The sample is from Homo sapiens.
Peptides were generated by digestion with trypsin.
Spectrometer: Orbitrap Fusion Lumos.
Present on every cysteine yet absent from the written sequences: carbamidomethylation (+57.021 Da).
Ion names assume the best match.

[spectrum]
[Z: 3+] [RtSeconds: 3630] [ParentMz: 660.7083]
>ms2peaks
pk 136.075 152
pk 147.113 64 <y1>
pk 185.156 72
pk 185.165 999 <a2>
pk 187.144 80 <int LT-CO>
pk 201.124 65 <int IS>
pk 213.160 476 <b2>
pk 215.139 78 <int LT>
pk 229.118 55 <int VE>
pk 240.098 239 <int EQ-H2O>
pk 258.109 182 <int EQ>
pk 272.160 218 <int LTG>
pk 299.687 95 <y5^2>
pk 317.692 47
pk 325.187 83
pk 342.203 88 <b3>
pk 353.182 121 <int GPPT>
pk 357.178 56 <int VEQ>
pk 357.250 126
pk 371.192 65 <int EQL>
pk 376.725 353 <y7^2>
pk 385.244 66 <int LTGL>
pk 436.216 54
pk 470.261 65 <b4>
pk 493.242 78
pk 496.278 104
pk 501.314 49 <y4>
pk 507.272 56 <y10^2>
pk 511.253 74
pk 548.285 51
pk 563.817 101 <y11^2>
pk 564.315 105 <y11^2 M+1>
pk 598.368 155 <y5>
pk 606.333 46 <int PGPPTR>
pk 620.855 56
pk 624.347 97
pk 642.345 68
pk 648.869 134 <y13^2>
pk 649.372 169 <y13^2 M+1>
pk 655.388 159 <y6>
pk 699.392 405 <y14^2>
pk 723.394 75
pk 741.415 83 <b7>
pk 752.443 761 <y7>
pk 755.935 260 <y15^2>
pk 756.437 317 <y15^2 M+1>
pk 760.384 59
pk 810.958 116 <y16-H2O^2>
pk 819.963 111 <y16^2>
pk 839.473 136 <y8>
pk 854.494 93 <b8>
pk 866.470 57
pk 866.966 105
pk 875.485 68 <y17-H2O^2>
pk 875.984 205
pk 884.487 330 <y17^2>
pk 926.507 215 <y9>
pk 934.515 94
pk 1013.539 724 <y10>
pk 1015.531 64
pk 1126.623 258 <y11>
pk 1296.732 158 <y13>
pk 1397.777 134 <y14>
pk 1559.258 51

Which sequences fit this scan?
LVEQLTGLISSSPGPPTRK - near certain